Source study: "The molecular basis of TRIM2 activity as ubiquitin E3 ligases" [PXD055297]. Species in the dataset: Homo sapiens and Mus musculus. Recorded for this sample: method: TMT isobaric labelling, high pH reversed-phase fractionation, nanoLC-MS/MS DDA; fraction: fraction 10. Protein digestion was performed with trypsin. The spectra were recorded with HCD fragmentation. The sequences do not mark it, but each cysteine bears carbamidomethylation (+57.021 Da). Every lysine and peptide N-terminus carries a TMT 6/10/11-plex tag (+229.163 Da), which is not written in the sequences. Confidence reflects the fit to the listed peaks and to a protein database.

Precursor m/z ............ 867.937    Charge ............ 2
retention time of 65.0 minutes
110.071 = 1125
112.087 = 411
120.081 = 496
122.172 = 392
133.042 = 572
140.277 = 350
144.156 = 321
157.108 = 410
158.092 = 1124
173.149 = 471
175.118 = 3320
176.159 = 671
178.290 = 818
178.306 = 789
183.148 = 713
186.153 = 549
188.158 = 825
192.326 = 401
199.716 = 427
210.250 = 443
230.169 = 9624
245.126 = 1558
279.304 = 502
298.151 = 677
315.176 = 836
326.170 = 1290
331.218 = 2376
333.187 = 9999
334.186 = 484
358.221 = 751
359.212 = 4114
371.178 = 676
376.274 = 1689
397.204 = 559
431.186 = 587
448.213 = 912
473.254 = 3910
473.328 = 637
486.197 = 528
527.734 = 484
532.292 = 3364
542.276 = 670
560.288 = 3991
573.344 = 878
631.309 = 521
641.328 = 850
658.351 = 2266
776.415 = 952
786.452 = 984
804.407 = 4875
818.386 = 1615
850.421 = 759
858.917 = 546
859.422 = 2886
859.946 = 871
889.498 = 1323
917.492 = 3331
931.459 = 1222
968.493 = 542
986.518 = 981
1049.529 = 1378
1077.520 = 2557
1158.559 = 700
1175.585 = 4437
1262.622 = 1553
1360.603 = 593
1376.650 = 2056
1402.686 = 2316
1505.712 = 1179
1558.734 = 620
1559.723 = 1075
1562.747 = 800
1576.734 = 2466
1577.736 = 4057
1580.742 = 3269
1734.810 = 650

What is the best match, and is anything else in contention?
ENSPFLCPLDASR
How sure: 99%

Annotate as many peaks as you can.
175.118,y1
333.187,y3
448.213,y4
658.351,y6
818.386,y7
931.459,y8
1175.585,y10
1262.622,y11
1376.650,y12
359.212,b1
473.254,b2
560.288,b3
804.407,b5
917.492,b6
1077.520,b7
1402.686,b10
157.108,y1-H2O
158.092,y1-NH3
245.126,y2-NH3
315.176,y3-H2O
431.186,y4-NH3
641.328,y6-NH3
1158.559,y10-NH3
542.276,b3-H2O
331.218,a1
532.292,a3
776.415,a5
889.498,a6
1049.529,a7
859.422,precursor-NH3++
326.170,internal PLD
397.204,internal PLDA
486.197,internal CPLD
112.087,imm(R-NH3)
120.081,imm(F)
133.042,imm(C(cam))
230.169,intact tag

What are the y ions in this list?
y1, y3, y4, y6, y7, y8, y10, y11 and y12.

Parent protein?
Solute carrier family 12 member 4 (Slc12a4, Q9JIS8, Mus musculus), residues 45 to 57.